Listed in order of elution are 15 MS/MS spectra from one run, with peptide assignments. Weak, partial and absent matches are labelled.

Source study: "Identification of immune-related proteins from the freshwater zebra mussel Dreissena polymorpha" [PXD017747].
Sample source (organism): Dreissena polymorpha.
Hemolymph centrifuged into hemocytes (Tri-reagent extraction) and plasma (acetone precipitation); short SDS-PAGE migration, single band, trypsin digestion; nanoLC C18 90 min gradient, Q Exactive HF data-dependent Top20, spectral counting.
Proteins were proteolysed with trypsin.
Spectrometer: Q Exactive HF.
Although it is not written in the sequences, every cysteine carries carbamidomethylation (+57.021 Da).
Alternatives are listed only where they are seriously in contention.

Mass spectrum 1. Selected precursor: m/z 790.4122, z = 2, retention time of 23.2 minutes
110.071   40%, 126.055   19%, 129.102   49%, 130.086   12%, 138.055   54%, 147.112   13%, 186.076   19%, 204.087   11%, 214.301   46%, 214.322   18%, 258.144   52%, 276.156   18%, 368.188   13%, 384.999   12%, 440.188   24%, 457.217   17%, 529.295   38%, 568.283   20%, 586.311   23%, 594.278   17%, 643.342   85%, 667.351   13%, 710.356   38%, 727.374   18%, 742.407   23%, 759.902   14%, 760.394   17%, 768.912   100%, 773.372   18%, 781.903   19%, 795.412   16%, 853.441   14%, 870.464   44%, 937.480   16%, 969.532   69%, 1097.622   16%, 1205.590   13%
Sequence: [Carbamyl]-TGGSHKVQVGGPGVEK
Estimated confidence: likely
Other candidates: TGGSHK[Carbamyl]VQVGGPGVEK (unlikely)
Peak annotations (first sequence): 643.342 = y7 | 969.532 = y10 | 258.144 = y2-H2O | 129.102 = y1-H2O | 870.464 = y9 | 110.071 = Imm-H | 710.356 = b7 | 529.295 = y5 | 742.407 = y8 | 586.311 = y6 | 781.903 = p-NH3^2 | 276.156 = y2 | 1097.622 = y11 | 937.480 = b9 | 853.441 = y9-NH3 | 147.112 = y1 | 1205.590 = b13 | 130.086 = y1-NH3

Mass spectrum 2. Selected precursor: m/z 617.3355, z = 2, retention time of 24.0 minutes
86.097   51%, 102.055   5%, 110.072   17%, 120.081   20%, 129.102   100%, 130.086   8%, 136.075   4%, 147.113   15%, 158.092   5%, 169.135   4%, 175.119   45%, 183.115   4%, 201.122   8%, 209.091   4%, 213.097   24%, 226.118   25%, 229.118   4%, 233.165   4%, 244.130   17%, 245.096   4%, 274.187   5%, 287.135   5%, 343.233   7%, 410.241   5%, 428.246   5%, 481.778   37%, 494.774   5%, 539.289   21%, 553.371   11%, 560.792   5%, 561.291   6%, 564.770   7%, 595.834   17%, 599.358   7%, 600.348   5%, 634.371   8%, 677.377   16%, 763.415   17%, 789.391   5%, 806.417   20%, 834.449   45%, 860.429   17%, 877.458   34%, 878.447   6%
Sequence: IDKAETK[Carbamyl]MVR
Estimated confidence: probable
Peak annotations: 86.097 = Imm-L/I | 175.119 = y1 | 877.458 = y7 | 806.417 = y6 | 860.429 = y7-NH3 | 677.377 = y5 | 201.122 = a2 | 561.291 = y9^2+i | 158.092 = y1-NH3 | 102.055 = Imm-E | 274.187 = y2 | 410.241 = b4-H2O | 560.792 = y9^2 | 428.246 = b4 | 789.391 = y6-NH3 | 229.118 = b2

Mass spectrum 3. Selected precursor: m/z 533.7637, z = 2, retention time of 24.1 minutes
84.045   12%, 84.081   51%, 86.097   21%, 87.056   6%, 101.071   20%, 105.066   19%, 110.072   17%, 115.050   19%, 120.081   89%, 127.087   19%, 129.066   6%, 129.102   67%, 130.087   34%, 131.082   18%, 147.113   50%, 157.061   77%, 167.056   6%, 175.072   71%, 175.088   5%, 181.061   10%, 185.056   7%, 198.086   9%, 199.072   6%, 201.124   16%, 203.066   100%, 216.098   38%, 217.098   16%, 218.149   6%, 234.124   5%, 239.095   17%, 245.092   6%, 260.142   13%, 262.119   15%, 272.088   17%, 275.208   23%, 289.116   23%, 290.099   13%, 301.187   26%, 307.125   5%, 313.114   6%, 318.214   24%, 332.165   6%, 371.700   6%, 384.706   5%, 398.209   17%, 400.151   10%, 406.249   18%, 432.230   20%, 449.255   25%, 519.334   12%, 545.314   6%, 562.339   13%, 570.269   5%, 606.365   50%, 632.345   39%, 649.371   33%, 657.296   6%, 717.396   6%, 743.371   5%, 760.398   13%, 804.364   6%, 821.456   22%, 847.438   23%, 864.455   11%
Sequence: SDSQSLMK[Carbamyl]K
Estimated confidence: probable
Peak annotations: 203.066 = b2 | 175.072 = a2 | 129.102 = y1-H2O | 84.081 = Imm-K-NH3 | 147.113 = y1 | 632.345 = y5-NH3 | 216.098 = SQ internal | 130.087 = y1-NH3 | 649.371 = y5 | 301.187 = y2-NH3 | 449.255 = y3 | 318.214 = y2 | 847.438 = y7-NH3 | 86.097 = Imm-L/I | 432.230 = y3-NH3 | 101.071 = Imm-Q | 272.088 = b3-H2O | 201.124 = SL internal | 562.339 = y4 | 760.398 = y6-NH3 | 290.099 = b3 | 84.045 = Imm-Q-NH3 | 864.455 = y7 | 400.151 = b4-H2O | 198.086 = SQ-H2O internal | 185.056 = b2-H2O | 545.314 = y4-NH3 | 332.165 = SLM internal

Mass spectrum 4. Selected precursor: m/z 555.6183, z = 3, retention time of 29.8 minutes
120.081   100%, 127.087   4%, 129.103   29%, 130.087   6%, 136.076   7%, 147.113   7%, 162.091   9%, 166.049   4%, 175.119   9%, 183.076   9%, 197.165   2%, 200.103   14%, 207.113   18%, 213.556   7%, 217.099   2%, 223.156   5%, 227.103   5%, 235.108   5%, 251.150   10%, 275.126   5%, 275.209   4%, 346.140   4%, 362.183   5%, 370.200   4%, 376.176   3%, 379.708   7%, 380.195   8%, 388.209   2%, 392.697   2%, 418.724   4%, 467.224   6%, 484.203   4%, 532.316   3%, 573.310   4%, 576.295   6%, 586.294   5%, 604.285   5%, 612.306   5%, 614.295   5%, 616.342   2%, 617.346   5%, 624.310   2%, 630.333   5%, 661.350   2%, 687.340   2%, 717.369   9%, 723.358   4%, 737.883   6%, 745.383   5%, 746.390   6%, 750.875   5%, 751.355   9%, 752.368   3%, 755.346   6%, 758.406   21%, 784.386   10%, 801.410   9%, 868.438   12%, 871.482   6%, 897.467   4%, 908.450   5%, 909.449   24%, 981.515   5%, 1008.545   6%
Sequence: unidentified

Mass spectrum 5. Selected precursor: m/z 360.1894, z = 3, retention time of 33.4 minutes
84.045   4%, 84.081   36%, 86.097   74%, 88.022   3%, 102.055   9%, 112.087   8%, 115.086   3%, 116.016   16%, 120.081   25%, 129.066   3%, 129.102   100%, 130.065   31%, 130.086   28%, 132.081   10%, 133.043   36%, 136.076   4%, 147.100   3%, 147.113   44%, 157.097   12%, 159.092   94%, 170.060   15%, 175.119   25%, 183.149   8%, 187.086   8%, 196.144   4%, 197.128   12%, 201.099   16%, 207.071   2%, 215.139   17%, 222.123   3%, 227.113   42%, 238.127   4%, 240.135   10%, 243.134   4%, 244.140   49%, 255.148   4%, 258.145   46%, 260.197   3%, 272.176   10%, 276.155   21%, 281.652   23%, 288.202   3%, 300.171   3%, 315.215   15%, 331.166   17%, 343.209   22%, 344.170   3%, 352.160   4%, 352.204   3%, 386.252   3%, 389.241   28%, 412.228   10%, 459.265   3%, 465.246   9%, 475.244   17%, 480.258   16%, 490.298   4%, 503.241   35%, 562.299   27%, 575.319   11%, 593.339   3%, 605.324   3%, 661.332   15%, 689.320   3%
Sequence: SRVCWLEK picked at isotope +1
Estimated confidence: confident
Peak annotations: 129.102 = y1-H2O | 159.092 = Imm-W | 86.097 = Imm-L/I | 244.140 = b2 | 258.145 = y2-H2O | 147.113 = y1 | 227.113 = b2-NH3 | 133.043 = Imm-C(cam) | 84.081 = Imm-K-NH3 | 503.241 = b4 | 389.241 = y3 | 130.086 = y1-NH3 | 343.209 = b3 | 276.155 = y2 | 475.244 = a4 | 215.139 = LE-CO internal | 315.215 = a3 | 575.319 = y4 | 272.176 = WL-CO internal | 102.055 = Imm-E | 112.087 = Imm-R-NH3 | 84.045 = Imm-E-H2O | 243.134 = LE internal | 689.320 = b5 | 300.171 = WL internal

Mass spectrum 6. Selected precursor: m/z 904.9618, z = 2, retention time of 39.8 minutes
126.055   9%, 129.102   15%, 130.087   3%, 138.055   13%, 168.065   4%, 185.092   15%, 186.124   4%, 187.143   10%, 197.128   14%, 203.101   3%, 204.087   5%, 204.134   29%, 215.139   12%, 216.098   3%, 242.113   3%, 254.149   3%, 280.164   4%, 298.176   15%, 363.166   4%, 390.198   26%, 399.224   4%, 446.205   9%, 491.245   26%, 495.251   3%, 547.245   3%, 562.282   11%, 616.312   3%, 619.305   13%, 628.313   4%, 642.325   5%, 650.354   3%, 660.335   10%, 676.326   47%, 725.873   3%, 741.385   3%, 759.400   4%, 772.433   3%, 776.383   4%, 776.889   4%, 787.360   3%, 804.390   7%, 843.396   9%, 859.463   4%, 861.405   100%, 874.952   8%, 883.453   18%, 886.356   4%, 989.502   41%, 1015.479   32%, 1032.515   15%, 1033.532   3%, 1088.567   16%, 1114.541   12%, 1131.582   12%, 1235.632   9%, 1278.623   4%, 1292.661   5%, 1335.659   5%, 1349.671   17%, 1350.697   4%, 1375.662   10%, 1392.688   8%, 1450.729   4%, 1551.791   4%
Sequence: no confident match

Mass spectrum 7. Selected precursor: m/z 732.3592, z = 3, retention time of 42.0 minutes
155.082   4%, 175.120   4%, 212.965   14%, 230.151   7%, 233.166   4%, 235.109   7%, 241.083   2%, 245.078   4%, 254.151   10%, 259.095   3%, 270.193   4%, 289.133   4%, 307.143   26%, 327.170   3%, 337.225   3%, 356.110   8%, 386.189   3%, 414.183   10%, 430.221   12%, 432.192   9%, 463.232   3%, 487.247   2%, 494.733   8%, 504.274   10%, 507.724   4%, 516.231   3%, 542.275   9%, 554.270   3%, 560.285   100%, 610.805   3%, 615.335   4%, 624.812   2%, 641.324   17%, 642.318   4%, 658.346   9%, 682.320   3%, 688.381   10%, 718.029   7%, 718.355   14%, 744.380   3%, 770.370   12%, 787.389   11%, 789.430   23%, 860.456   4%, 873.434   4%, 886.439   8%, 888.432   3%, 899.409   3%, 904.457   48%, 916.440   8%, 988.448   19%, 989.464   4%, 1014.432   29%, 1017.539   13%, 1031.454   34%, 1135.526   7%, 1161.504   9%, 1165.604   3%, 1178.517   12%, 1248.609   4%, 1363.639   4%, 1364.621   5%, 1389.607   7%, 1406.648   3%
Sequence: unidentified

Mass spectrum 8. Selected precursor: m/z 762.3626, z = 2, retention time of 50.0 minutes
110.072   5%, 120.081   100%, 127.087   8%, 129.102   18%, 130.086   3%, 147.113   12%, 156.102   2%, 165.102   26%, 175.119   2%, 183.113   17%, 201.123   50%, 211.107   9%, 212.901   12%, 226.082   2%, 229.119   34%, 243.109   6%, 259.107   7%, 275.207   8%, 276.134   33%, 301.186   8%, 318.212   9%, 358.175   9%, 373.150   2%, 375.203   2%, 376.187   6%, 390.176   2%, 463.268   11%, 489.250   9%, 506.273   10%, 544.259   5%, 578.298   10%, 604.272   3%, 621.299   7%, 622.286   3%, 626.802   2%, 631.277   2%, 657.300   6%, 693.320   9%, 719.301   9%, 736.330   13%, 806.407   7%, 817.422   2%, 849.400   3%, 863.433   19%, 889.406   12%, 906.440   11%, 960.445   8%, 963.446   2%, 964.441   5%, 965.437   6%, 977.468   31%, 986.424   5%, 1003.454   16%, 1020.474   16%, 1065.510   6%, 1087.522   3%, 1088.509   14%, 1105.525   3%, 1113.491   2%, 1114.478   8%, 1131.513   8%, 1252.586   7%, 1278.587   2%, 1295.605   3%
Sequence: EVFQNGLDDGMK[Carbamyl]K
Estimated confidence: probable
Peak annotations: 120.081 = Imm-F | 201.123 = a2 | 229.119 = b2 | 276.134 = FQ internal | 129.102 = y1-H2O | 1020.474 = y9 | 1003.454 = y9-NH3 | 736.330 = y6 | 147.113 = y1 | 889.406 = y8-NH3 | 906.440 = y8 | 506.273 = y4 | 358.175 = b3-H2O | 489.250 = y4-NH3 | 318.212 = y2 | 211.107 = b2-H2O | 719.301 = y6-NH3 | 1131.513 = y10-NH3 | 301.186 = y2-NH3 | 621.299 = y5 | 657.300 = b6-H2O | 243.109 = QN internal | 376.187 = b3 | 130.086 = y1-NH3 | 604.272 = y5-NH3 | 849.400 = y7 | 1295.605 = y11 | 390.176 = FQN internal | 1278.587 = y11-NH3 | 375.203 = VFQ internal

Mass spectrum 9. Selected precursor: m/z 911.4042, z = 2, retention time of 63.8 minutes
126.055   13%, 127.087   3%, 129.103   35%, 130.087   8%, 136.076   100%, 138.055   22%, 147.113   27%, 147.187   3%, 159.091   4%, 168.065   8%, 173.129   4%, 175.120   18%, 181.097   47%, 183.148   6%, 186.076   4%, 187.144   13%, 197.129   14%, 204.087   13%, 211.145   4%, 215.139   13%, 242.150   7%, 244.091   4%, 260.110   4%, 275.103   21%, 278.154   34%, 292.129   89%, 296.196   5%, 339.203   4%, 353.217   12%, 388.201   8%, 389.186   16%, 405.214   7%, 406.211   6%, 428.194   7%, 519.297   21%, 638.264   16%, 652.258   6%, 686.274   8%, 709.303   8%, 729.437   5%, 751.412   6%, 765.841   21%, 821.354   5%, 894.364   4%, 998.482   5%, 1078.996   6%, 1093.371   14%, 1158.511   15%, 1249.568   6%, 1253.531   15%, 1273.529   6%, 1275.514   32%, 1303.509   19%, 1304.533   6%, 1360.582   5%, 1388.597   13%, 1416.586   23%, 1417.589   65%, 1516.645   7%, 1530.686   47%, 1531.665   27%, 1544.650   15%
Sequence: YQLGSDCSCPILQMK with a sodium ion in place of a proton (+21.982 Da); the site is not settled
Estimated confidence: probable
Peak annotations: 136.076 = Imm-Y | 292.129 = b2 | 1417.589 = y12 | 1530.686 = y13 | 129.103 = y1-H2O | 278.154 = y2 | 1275.514 = a11 | 147.113 = y1 | 1416.586 = b12 | 519.297 = y4 | 275.103 = b2-NH3 | 765.841 = y13^2 | 1303.509 = b11 | 389.186 = y3-NH3 | 1544.650 = b13 | 1093.371 = b9 | 1388.597 = a12 | 388.201 = y3-H2O | 686.274 = b6 | 709.303 = y12^2 | 130.087 = y1-NH3 | 405.214 = b3 | 242.150 = QL internal | 1273.529 = y10 | 183.148 = PI-CO internal | 406.211 = y3 | 1360.582 = y11 | 821.354 = y14-NH3^2 | 729.437 = y6 | 211.145 = PI internal

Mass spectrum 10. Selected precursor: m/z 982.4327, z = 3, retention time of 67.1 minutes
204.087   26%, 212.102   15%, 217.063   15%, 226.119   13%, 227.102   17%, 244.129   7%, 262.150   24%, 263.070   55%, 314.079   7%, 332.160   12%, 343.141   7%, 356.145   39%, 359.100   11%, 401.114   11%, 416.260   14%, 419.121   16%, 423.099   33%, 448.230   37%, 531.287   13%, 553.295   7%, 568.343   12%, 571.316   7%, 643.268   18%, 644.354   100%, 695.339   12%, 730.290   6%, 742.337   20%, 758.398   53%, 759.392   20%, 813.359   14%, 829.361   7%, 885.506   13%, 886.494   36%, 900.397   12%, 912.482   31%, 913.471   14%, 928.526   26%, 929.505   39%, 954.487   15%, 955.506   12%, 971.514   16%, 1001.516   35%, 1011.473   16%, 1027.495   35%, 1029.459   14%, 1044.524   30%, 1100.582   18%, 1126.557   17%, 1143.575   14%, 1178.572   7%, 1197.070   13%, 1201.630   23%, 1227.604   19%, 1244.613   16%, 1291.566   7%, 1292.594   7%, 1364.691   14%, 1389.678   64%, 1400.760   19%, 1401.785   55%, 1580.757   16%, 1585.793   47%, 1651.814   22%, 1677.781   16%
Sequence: unassigned

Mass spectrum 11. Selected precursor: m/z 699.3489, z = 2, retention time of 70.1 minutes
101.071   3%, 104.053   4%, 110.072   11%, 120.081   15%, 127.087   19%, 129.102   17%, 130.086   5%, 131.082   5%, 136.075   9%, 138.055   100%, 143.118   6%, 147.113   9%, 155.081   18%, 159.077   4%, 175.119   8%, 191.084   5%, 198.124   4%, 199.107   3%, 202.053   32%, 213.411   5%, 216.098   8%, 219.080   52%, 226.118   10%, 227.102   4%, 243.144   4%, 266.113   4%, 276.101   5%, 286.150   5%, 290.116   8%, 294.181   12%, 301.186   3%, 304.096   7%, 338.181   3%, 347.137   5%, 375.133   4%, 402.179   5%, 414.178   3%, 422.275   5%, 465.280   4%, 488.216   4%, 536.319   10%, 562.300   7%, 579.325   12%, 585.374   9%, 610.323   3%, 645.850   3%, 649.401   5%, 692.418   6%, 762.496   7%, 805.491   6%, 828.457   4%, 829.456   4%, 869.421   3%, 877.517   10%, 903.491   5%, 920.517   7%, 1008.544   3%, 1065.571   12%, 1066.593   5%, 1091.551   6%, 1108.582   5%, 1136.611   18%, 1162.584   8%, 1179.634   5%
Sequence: AM[Oxidation]AGMDLINK[Carbamyl]FK
Estimated confidence: probable
Peak annotations: 219.080 = b2 | 155.081 = b2-CH4SO | 129.102 = y1-H2O | 120.081 = Imm-F | 579.325 = y4 | 294.181 = y2 | 226.118 = b3-CH4SO | 147.113 = y1 | 290.116 = b3 | 1162.584 = y10-NH3 | 562.300 = y4-NH3 | 920.517 = y7 | 304.096 = GMD internal | 1091.551 = y9-NH3 | 805.491 = y6 | 130.086 = y1-NH3 | 191.084 = a2 | 347.137 = b4 | 1108.582 = y9 | 903.491 = y7-NH3 | 276.101 = M[Oxidation]AG internal | 465.280 = y3 | 104.053 = Imm-M | 375.133 = AGMD internal | 869.421 = b9-CH4SO | 414.178 = b5-CH4SO

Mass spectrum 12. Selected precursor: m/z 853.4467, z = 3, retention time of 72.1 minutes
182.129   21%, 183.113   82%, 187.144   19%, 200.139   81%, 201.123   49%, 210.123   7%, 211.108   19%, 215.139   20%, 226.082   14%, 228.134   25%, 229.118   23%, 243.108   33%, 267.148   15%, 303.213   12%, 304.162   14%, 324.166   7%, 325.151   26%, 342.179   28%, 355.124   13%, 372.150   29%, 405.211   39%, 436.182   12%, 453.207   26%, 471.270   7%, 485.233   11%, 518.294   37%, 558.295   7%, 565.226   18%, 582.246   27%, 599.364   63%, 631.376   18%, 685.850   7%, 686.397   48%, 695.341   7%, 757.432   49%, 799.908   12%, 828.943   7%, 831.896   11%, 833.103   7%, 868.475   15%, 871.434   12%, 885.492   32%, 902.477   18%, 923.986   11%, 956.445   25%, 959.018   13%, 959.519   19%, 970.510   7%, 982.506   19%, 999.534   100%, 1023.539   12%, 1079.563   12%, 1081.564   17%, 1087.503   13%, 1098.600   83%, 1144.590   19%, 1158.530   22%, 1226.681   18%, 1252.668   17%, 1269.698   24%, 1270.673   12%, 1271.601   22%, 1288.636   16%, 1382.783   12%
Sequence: unknown

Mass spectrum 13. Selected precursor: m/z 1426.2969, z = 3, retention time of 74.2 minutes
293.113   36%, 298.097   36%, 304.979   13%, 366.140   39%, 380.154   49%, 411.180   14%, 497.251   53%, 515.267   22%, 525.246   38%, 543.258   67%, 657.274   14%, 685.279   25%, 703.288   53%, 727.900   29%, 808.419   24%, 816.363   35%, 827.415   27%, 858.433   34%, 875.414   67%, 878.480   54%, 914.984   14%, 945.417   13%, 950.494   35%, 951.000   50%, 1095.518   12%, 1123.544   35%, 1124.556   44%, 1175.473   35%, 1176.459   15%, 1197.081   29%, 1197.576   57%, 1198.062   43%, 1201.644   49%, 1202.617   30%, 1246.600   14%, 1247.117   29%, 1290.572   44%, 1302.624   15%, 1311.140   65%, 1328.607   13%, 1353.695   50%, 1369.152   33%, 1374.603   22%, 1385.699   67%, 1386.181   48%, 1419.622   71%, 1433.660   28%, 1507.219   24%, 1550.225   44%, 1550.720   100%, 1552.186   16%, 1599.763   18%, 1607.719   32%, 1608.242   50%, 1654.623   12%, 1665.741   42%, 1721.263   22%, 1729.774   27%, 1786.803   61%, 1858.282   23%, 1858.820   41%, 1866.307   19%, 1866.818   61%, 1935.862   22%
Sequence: EYLHCLEDDSFEDEVFGCEAITCPRPPEPLHGGLER picked at isotope +3
Estimated confidence: probable
Peak annotations: 1550.720 = y27^2+i | 1419.622 = p-NH3^3 | 543.258 = b4 | 1311.140 = y23^2 | 1866.818 = y32^2+i | 1197.576 = y21^2+i | 878.480 = y8 | 703.288 = b5 | 951.000 = y17^2+i | 1201.644 = y11 | 1550.225 = y27^2 | 525.246 = b4-H2O | 293.113 = b2 | 950.494 = y17^2 | 1175.473 = b9 | 816.363 = b6 | 1123.544 = y20^2 | 858.433 = y15^2 | 1607.719 = y28^2 | 1197.081 = y21^2 | 727.900 = y13^2 | 1729.774 = y30^2 | 685.279 = b5-H2O | 1721.263 = y30-NH3^2 | 1866.307 = y32^2 | 1302.624 = y23-NH3^2 | 411.180 = LHC internal | 1246.600 = y22^2 | 914.984 = y16^2 | 945.417 = b7

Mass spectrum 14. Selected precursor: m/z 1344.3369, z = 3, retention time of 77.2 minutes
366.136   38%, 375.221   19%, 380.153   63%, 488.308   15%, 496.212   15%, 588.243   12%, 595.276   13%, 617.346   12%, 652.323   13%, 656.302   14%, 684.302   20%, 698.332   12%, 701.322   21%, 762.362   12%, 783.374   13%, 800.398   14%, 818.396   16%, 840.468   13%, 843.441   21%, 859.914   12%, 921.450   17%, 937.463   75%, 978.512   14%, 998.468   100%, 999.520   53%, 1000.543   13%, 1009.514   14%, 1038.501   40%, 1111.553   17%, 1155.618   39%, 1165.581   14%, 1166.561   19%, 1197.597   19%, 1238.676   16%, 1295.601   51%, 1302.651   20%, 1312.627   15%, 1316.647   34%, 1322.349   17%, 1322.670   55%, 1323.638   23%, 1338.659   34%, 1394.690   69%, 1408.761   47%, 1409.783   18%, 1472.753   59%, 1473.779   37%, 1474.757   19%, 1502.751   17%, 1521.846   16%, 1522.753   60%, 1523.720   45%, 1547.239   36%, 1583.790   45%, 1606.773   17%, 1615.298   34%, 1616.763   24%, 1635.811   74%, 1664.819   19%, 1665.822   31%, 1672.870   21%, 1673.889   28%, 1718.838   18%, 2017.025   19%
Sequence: VMAGDNLVHTQEVQITFEGSEASLGLM[Oxidation]GVRPEEILDK picked at isotope +2
Estimated confidence: probable
Peak annotations: 998.468 = b18-NH3^2 | 937.463 = b9 | 1635.811 = b15 | 1394.690 = b13 | 1522.753 = b14 | 1472.753 = y13 | 1295.601 = b12 | 1038.501 = b10 | 1155.618 = y10 | 1615.298 = y29^2 | 701.322 = b7 | 843.441 = y7 | 1672.870 = y15 | 1302.651 = y11 | 684.302 = b7-NH3 | 1664.819 = y30^2 | 2017.025 = y19 | 1197.597 = y22^2 | 375.221 = y3 | 1166.561 = b11 | 1718.838 = b16-H2O | 1606.773 = y29-NH3^2 | 818.396 = b15^2 | 1238.676 = y11-CH4SO | 488.308 = y4 | 496.212 = HTQE internal | 800.398 = b8 | 783.374 = b8-NH3 | 588.243 = b6 | 617.346 = y5 | 859.914 = b16-H2O^2

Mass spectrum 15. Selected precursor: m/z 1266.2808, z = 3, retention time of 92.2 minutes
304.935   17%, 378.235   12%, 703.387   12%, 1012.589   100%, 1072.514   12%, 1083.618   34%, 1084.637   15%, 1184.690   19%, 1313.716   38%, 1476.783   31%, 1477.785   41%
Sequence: APSAEVEM[Oxidation]TAYVMMSMLTSSGGAYETAPIVQWLTR picked at isotope +2
Estimated confidence: unlikely
Other candidates: APSAEVEMTAYVM[Oxidation]MSMLTSSGGAYETAPIVQWLTR picked at isotope +2 (unlikely); APSAEVEMTAYVMMSM[Oxidation]LTSSGGAYETAPIVQWLTR picked at isotope +2 (unlikely); APSAEVEMTAYVMM[Oxidation]SMLTSSGGAYETAPIVQWLTR picked at isotope +2 (unlikely)
Peak annotations (first sequence): 1012.589 = y8 | 1477.785 = y12+i | 1313.716 = y11 | 1083.618 = y9 | 1476.783 = y12 | 1184.690 = y10 | 703.387 = y5